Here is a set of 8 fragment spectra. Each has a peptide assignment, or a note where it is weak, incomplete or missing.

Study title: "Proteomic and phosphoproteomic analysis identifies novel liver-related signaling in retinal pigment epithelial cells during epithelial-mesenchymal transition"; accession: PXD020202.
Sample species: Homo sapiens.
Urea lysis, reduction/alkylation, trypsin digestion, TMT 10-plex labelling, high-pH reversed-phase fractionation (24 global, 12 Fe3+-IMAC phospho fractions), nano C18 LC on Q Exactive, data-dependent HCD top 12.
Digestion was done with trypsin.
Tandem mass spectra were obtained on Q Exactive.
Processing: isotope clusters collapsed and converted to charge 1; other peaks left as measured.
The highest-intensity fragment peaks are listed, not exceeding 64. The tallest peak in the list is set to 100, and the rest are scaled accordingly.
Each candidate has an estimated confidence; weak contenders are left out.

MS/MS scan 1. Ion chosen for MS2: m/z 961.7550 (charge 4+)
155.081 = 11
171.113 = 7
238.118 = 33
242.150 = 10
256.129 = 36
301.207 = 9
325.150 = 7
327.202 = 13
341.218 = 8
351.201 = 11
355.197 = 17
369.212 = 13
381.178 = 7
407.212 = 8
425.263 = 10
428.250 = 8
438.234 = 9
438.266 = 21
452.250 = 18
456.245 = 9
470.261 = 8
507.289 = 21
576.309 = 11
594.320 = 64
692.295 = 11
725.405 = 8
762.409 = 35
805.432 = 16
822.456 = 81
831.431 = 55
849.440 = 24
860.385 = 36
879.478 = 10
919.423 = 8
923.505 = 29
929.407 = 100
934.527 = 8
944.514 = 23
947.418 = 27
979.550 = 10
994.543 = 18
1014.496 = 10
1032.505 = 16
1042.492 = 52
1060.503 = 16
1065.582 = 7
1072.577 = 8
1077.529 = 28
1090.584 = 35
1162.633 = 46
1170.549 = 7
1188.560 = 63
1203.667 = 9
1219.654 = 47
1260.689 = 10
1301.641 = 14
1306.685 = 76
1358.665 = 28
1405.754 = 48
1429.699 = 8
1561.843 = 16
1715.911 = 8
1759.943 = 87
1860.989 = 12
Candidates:
* [TMT6plex]-AHS[Phospho]SPASLQLGAVSPGTLTPTGVVSGPAATPTAQHLR | 55%
* [TMT6plex]-AHSS[Phospho]PASLQLGAVSPGTLTPTGVVSGPAATPTAQHLR | 40%
The site of the modification is ambiguous.
From protein: Transcriptional coactivator YAP1 (YAP1, P46937)
Explained peaks (top candidate): b7-H2O = 929.407, y18 = 1759.943, y7 = 822.456, y13 = 1306.685, b4-H3PO4 = 594.320, b9 = 1188.560, b8-H2O = 1042.492, y14 = 1405.754, y12 = 1219.654, y11 = 1162.633, internal SPA = 256.129, b6 = 860.385, b9-H3PO4 = 1090.584, b6-H3PO4 = 762.409, internal SPA-H2O = 238.118, y8 = 923.505, b11 = 1358.665, b7 = 947.418, b7-H3PO4 = 849.440, b3-H3PO4 = 507.289, b2 = 438.266, y9 = 994.543, internal AVSP = 355.197, b8 = 1060.503, y7-NH3 = 805.432, a8 = 1032.505, y16 = 1561.843, b10 = 1301.641, internal PASL = 369.212, y19 = 1860.989, b4 = 692.295, internal PG = 155.081, y3 = 425.263, internal LQ = 242.150, b11-H3PO4 = 1260.689, b1 = 301.207, internal PAATP = 438.234, b10-H3PO4 = 1203.667, b12 = 1429.699, internal PGTLT = 470.261, y6 = 725.405, internal LGAV = 341.218, a7 = 919.423, y10 = 1065.582, b9-H2O = 1170.549, internal LG = 171.113

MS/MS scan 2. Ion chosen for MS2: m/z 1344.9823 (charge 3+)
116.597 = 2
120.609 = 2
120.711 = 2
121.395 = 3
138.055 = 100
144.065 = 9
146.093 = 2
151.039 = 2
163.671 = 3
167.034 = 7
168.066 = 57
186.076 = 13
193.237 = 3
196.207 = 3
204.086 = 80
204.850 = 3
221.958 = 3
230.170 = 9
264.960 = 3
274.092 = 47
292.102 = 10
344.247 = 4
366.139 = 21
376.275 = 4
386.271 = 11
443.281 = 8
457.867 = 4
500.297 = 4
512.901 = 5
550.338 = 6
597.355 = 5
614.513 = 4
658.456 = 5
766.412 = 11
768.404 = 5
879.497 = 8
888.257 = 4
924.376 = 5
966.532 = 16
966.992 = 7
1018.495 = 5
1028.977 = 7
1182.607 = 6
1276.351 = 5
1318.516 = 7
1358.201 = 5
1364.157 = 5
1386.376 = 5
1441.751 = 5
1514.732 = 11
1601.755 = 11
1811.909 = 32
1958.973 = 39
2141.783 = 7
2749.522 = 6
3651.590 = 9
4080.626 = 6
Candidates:
* [TMT6plex]-RPSQSSQVSEGSLSS[Phospho]FTFPLSGSSTSESLESSSK[TMT6plex] | 20%
* [TMT6plex]-RPSQSSQVSEGSLS[Phospho]SFTFPLSGSSTSESLESSSK[TMT6plex] | 20%
* [TMT6plex]-RPSQSSQVSEGSLSSFT[Phospho]FPLSGSSTSESLESSSK[TMT6plex] | 15%
* [TMT6plex]-RPSQSSQVSEGS[Phospho]LSSFTFPLSGSSTSESLESSSK[TMT6plex] | 15%
The site of the modification is ambiguous.
Explained peaks (top candidate): y17 = 1958.973, y16 = 1811.909, y7 = 966.532, b1 = 386.271, y13 = 1514.732, y14 = 1601.755, y5 = 766.412, tag ion = 230.170, y6 = 879.497, b17-H2O^2+ = 1028.977, y3 = 550.338, y9 = 1182.607, y1 = 376.275

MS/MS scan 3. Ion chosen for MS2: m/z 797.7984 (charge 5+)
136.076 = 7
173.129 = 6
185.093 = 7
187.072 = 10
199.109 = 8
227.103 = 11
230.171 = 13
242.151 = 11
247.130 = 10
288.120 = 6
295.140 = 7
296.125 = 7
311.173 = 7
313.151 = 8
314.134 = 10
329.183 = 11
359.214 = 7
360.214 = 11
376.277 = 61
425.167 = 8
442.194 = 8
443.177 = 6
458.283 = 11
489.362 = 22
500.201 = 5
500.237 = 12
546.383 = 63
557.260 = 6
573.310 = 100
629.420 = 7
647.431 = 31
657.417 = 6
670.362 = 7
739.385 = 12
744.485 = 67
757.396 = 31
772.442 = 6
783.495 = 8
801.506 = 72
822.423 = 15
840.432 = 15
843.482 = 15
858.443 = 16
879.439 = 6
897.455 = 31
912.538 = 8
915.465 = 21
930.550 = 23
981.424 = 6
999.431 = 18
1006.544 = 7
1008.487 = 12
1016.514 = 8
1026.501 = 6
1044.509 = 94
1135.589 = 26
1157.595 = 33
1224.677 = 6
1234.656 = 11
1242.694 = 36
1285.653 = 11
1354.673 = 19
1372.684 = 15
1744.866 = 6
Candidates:
* [TMT6plex]-EVDPSTGELQSLQMPESEGPSSLDPSQEGPTGLK[TMT6plex] | 99%
Elemental formula: C163[13C]8H276N40[15N]2O64S
Calculated mass: 3983.9563 Da
Error: -0.2 ppm
Backbone bonds with an ion: 20 of 33
From protein: Sequestosome-1 (SQSTM1, Q13501)
Residues whose order the peaks leave open: L12-M14, P15-D24, P25-Q27
Explained peaks: b3 = 573.310, b8 = 1044.509, y6 = 801.506, y5 = 744.485, y3 = 546.383, y1 = 376.277, y10 = 1242.694, b9 = 1157.595, b5 = 757.396, b7-H2O = 897.455, y4 = 647.431, y7 = 930.550, y2 = 489.362, b7 = 915.465, b11-H2O = 1354.673, b6 = 858.443, b11 = 1372.684, b6-H2O = 840.432, tag ion = 230.171, internal PSSLD = 500.237, b5-H2O = 739.385, internal LQS = 329.183, internal LQ = 242.151, internal PE = 227.103, b2 = 458.283, b10 = 1285.653, internal PES = 314.134, internal GE = 187.072, a8 = 1016.514, internal PSQ = 313.151, y7-H2O = 912.538, y6-H2O = 783.495, internal PT = 199.109, internal PSQE = 442.194, b4 = 670.362, internal PS = 185.093, y4-H2O = 629.420, internal PSQ-H2O = 295.140, internal PES-H2O = 296.125, b1 = 359.214, internal LQS-H2O = 311.173, internal TGE = 288.120, b14 = 1744.866, internal PESE = 443.177, y10-H2O = 1224.677, b8-H2O = 1026.501, internal PESEG = 500.201

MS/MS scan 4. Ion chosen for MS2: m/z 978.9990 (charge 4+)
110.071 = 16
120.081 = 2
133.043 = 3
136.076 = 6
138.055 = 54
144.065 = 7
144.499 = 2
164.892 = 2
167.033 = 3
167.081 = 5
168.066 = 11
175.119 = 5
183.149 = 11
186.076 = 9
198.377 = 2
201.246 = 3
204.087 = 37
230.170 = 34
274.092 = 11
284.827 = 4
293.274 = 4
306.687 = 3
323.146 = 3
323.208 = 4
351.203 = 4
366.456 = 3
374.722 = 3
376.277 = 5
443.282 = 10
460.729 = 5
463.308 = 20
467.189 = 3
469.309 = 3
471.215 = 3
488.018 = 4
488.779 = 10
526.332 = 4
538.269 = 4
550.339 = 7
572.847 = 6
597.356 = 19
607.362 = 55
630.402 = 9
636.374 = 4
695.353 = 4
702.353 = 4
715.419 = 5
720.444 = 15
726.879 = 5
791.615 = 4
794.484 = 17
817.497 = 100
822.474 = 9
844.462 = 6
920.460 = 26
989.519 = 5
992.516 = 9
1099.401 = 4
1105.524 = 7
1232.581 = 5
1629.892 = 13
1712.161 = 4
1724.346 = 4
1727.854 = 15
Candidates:
* [TMT6plex]-RAS[Phospho]AGPAPGPVVTAEGLHPSLPS[Phospho]PTGNSTPLGSSK[TMT6plex] | 35%
* [TMT6plex]-RAS[Phospho]AGPAPGPVVTAEGLHPSLPSPTGNST[Phospho]PLGSSK[TMT6plex] | 25%
* [TMT6plex]-RAS[Phospho]AGPAPGPVVTAEGLHPSLPSPTGNS[Phospho]TPLGSSK[TMT6plex] | 10%
* [TMT6plex]-RAS[Phospho]AGPAPGPVVTAEGLHPS[Phospho]LPSPTGNSTPLGSSK[TMT6plex] | 10%
The site of the modification is ambiguous.
Explained peaks (top candidate): y6 = 817.497, y4 = 607.362, tag ion = 230.170, b7 = 920.460, y2 = 463.308, b4-H3PO4 = 597.356, immonium H = 110.071, y5 = 720.444, b16 = 1727.854, b16-H3PO4 = 1629.892, b9-H3PO4^2+ = 488.779, b7-H3PO4 = 822.474, y3 = 550.339, b7^2+ = 460.729, y1 = 376.277, b18^2+ = 989.519, b13-H2O^2+ = 726.879, b12-H3PO4^2+ = 636.374, b4 = 695.353, internal PGPV = 351.203, b3-H3PO4 = 526.332

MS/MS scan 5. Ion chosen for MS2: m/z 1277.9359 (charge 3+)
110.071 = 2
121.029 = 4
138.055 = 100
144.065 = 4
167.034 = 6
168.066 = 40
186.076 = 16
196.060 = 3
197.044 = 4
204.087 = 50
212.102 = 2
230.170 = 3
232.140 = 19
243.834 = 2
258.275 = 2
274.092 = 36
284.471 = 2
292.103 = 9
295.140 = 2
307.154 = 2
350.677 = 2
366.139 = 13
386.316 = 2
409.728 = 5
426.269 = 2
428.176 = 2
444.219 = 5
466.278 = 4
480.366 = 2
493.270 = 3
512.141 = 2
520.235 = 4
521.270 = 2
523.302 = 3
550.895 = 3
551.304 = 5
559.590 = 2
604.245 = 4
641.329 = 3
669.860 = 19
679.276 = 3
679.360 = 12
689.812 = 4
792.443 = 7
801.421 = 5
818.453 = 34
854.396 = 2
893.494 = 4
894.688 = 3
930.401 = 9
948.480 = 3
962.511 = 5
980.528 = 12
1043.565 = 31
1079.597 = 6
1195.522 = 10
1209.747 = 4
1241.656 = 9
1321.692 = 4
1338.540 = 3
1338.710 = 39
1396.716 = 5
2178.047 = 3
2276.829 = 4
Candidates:
* [TMT6plex]-SSFQITSVTTDYEGPGS[Phospho]PGASDPPTPQPPTGPPPR | 45%
* [TMT6plex]-SSFQITSVTTDY[Phospho]EGPGSPGASDPPTPQPPTGPPPR | 25%
* [TMT6plex]-SSFQITSVTTDYEGPGSPGAS[Phospho]DPPTPQPPTGPPPR | 15%
The site of the modification is ambiguous.
From protein: TSC22 domain family protein 4 (TSC22D4, Q9Y3Q8)
Explained peaks (top candidate): y13 = 1338.710, y8 = 818.453, y10 = 1043.565, y13^2+ = 669.860, b4 = 679.360, b7 = 980.528, y12 = 1241.656, b5 = 792.443, b8 = 1079.597, b3 = 551.304, b7-H2O = 962.511, b11 = 1396.716, y8^2+ = 409.728, y8-NH3 = 801.421, b6 = 893.494, y4 = 466.278, y13-NH3 = 1321.692, y5 = 523.302, tag ion = 230.170, internal PGASD = 428.176, internal PPTPQ = 521.270, internal GPG = 212.102

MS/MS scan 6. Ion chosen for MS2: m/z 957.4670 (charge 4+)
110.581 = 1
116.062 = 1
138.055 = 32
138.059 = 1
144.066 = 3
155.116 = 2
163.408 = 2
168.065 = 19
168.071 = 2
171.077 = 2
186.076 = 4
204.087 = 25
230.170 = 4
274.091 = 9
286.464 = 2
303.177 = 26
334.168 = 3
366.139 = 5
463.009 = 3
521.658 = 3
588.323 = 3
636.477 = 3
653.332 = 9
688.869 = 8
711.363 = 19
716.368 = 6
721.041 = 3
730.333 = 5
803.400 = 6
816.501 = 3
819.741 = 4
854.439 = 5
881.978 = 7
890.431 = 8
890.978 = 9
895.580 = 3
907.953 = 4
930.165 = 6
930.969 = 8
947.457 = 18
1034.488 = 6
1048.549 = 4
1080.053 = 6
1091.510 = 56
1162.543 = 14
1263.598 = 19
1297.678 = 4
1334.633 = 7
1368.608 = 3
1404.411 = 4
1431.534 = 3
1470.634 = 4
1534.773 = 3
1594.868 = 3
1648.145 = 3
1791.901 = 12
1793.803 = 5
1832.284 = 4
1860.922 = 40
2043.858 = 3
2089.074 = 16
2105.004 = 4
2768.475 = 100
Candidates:
* [TMT6plex]-TSSHS[Phospho]PIK[TMT6plex]NTAESPISESTATAGSGSSANLDAGR | 50%
* [TMT6plex]-T[Phospho]SSHSPIK[TMT6plex]NTAESPISESTATAGSGSSANLDAGR | 25%
* [TMT6plex]-TSS[Phospho]HSPIK[TMT6plex]NTAESPISESTATAGSGSSANLDAGR | 10%
* [TMT6plex]-TS[Phospho]SHSPIK[TMT6plex]NTAESPISESTATAGSGSSANLDAGR | 5%
The site of the modification is ambiguous.
From protein: NHS-like protein 2 (NHSL2, Q5HYW2)
Explained peaks (top candidate): y12 = 1091.510, b13-H2O = 1860.922, y3 = 303.177, b5-H3PO4 = 711.363, y14 = 1263.598, y10 = 947.457, b15 = 2089.074, y13 = 1162.543, b12 = 1791.901, b13-H3PO4^2+ = 890.978, b13-H2O^2+ = 930.969, b8^2+ = 688.869, y9 = 890.431, y15 = 1334.633, b16-NH3^2+ = 1080.053, y11 = 1034.488, y8 = 803.400, y7 = 716.368, tag ion = 230.170

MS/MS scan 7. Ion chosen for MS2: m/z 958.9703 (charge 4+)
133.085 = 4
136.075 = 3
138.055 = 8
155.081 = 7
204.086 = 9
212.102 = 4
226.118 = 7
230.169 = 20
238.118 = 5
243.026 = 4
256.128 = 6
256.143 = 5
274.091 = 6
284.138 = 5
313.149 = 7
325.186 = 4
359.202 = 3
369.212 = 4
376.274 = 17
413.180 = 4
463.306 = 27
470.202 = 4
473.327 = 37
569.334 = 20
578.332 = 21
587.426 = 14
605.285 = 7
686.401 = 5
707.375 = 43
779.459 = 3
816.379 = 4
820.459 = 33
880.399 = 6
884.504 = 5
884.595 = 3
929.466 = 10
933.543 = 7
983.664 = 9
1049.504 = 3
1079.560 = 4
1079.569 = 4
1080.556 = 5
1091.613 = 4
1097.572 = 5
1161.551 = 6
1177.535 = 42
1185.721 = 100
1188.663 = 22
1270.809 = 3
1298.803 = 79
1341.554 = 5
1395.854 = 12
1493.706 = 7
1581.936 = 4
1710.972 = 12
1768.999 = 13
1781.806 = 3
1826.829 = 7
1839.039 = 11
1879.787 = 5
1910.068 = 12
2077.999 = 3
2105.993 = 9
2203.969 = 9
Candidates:
* [TMT6plex]-RNS[Phospho]PMAQT[Phospho]PPC[Carbamidomethyl]HLPNIPGVTSPGTLIEDSK[TMT6plex] | 90%
Elemental formula: C153[13C]8H266N42[15N]2O55P2S2
Calculated mass: 3831.8496 Da
Error: +0.7 ppm
Backbone bonds with an ion: 10 of 29
From protein: Eukaryotic translation initiation factor 4E-binding protein 2 (EIF4EBP2, Q13542)
Residues whose order the peaks leave open: R1-L13, P14-I16, P17-S21, G23-T24
Explained peaks: y4 = 707.375, b8-H3PO4 = 1177.535, y5 = 820.459, y2 = 463.306, y9 = 1188.663, y3 = 578.332, tag ion = 230.169, b3-H3PO4 = 569.334, y1 = 376.274, b16-H3PO4 = 2105.993, b16 = 2203.969, internal PPC[Carbamidomethyl]HL = 605.285, y6 = 933.543, internal PGT = 256.128, internal PGT-H2O = 238.118, b13 = 1879.787, internal LPN = 325.186, y8 = 1091.613, internal PGTL = 369.212, b13-H3PO4 = 1781.806

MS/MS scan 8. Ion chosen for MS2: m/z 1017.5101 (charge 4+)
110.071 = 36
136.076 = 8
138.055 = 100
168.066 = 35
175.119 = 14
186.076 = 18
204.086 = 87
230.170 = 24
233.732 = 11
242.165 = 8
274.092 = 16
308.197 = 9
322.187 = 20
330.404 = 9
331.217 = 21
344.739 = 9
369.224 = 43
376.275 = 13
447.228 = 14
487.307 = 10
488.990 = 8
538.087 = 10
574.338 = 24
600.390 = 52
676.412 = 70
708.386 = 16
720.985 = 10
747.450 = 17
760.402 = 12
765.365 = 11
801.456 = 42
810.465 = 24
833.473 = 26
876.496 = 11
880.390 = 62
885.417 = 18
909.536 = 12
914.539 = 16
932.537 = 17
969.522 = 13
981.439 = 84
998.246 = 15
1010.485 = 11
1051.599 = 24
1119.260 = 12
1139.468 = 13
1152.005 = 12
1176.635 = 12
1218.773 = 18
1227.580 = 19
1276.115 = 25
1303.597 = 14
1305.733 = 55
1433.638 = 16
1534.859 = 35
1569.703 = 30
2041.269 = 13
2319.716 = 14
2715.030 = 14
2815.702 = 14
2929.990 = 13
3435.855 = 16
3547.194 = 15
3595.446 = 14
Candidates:
* [TMT6plex]-YQDEDTPPQEHISPQITNEVIGPELVHVS[Phospho]EK[TMT6plex] | 90%
Elemental formula: C170[13C]8H279N42[15N]2O62P
Calculated mass: 4065.9978 Da
Error: +3.3 ppm
Backbone bonds with an ion: 8 of 30
From protein: Disks large homolog 1 (DLG1, Q12959)
Residues whose order the peaks leave open: Y1-E4, P7-Q9, E10-H11, I12-S13, P14-V20, I21-E30
Explained peaks: b6 = 981.439, b5 = 880.390, y10-H3PO4 = 1305.733, immonium H = 110.071, b11 = 1569.703, b20^2+ = 1276.115, tag ion = 230.170, y3-H3PO4 = 574.338, y5-H3PO4 = 810.465, b13^2+ = 885.417, b9 = 1303.597, y1 = 376.275, y6-H3PO4 = 909.536, b4 = 765.365, y2-H2O = 487.307, immonium Y = 136.076